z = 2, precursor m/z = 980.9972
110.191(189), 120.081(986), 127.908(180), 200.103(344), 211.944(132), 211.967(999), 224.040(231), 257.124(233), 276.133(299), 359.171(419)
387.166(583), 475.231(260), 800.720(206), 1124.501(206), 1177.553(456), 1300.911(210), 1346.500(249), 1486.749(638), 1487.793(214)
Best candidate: QAGFAPLVSTEGEDLDAIK
Assignment confidence: 0.60
Also possible: nothing close
Observed mass: 1959.980 Da
Peak labels:
110.191(189) = none, 120.081(986) = F immonium, 127.908(180) = none, 200.103(344) = b2, 211.944(132) = none, 211.967(999) = none, 224.040(231) = none, 257.124(233) = b3, 276.133(299) = internal-AGF, 359.171(419) = none
387.166(583) = b4-NH3, 475.231(260) = b5, 800.720(206) = none, 1124.501(206) = none, 1177.553(456) = y11, 1300.911(210) = none, 1346.500(249) = none, 1486.749(638) = y14, 1487.793(214) = none

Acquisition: Biological source: Bacillus subtilis subsp. subtilis str. 168. The sample: strain: 168. Enzymatic digestion was performed using trypsin. MS used: Q Exactive.